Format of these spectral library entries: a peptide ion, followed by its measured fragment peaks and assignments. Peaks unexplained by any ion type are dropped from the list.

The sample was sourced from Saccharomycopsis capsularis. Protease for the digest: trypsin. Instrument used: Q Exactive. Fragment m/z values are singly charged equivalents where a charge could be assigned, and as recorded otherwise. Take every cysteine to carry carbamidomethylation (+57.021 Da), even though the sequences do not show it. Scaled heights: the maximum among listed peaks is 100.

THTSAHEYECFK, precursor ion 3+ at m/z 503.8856
102.06; 8 <imm E>
110.07; 100 <imm H>
120.08; 43 <imm F>
129.10; 56 <y(1)-H2O>
130.09; 22 <y(1)-NH3>
133.04; 9 <imm C(cam)>
136.08; 22 <imm Y>
147.11; 44 <y(1)>
221.10; 5 <b(2)-H2O>
239.11; 36 <b(2)>
294.18; 9 <y(2)>
397.18; 5 <internal HTSA>
454.21; 10 <y(3)>
480.22; 6 <b(5)-H2O>
498.22; 6 <b(5)>
635.29; 12 <b(6)>
746.31; 13 <y(5)>
764.33; 6 <b(7)>
875.36; 14 <y(6)>
1012.41; 14 <y(7)>
1271.53; 8 <y(10)>
1390.58; 7 <y(11)-H2O>
How sure: 0.99

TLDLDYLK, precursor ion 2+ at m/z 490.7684
129.10; 23 <y(1)-H2O>
130.09; 42 <y(1)-NH3>
136.08; 30 <imm Y>
147.11; 73 <y(1)>
187.14; 73 <a(2)>
201.12; 100 <internal LD-CO>
215.14; 27 <b(2)>
229.12; 16 <internal LD>
251.10; 13 <internal DY-CO>
260.20; 42 <y(2)>
279.09; 22 <internal DY>
312.15; 30 <b(3)-H2O>
330.17; 44 <b(3)>
392.18; 15 <internal LDY>
423.26; 27 <y(3)>
538.28; 75 <y(4)>
651.36; 28 <y(5)>
How sure: 0.99

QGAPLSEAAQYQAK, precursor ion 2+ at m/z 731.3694
101.07; 19 <a(1)>
129.10; 45 <y(1)-H2O>
130.09; 19 <y(1)-NH3>
136.08; 24 <imm Y>
147.11; 40 <y(1)>
158.09; 15 <a(2)>
168.08; 25 <b(2)-H2O>
169.06; 35 <b(2)-NH3>
183.15; 65 <internal PL-CO>
186.09; 92 <b(2)>
200.10; 23 <internal AQ>
211.14; 27 <internal PL>
218.15; 32 <y(2)>
239.11; 24 <b(3)-H2O>
240.10; 95 <b(3)-NH3>
257.12; 100 <b(3)>
298.18; 26 <internal PLS>
328.20; 17 <y(3)-H2O>
329.18; 16 <y(3)-NH3>
337.15; 31 <b(4)-NH3>
509.27; 38 <y(4)>
637.33; 16 <y(5)>
708.36; 28 <y(6)>
779.40; 41 <y(7)>
995.47; 82 <y(9)>
1205.61; 37 <y(11)>
How sure: 0.99

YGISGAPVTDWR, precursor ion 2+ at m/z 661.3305
136.08; 58 <imm Y>
159.09; 21 <imm W>
175.12; 16 <y(1)>
216.10; 17 <internal SGA>
221.09; 31 <b(2)>
258.14; 16 <internal GIS>
329.18; 8 <internal ISGA>
361.20; 100 <y(2)>
773.39; 87 <y(6)>
901.45; 30 <y(8)>
988.48; 64 <y(9)>
How sure: 0.99